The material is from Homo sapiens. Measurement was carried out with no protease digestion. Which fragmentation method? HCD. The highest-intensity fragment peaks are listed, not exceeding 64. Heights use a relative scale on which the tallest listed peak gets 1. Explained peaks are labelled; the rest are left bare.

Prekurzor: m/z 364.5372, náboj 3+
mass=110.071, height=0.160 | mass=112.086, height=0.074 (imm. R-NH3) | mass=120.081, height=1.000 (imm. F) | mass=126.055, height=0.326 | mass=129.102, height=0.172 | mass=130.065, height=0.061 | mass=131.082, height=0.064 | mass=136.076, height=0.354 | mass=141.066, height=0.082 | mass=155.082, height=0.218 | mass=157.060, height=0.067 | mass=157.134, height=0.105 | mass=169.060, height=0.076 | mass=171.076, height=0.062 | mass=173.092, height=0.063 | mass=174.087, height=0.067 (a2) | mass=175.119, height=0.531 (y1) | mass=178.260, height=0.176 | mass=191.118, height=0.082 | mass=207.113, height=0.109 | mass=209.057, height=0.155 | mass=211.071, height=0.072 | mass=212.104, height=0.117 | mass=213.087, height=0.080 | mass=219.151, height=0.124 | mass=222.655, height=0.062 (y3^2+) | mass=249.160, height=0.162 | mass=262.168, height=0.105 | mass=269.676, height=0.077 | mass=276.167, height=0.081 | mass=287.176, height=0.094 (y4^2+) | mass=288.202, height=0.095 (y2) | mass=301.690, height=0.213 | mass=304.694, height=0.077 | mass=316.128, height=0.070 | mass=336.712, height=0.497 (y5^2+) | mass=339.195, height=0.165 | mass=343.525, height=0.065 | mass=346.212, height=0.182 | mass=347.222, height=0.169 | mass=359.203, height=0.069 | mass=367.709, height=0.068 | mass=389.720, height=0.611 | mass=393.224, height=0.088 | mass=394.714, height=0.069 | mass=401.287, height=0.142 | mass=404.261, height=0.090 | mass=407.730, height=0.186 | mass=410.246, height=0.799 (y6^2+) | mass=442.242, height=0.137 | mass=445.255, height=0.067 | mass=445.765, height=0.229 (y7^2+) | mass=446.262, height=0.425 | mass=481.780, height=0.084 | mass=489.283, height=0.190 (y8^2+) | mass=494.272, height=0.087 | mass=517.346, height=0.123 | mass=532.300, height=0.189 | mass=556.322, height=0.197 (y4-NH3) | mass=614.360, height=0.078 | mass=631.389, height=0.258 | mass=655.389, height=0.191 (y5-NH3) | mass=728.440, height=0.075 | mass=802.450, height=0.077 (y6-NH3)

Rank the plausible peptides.
NSAFVERLR
Confidence in the match: 0.99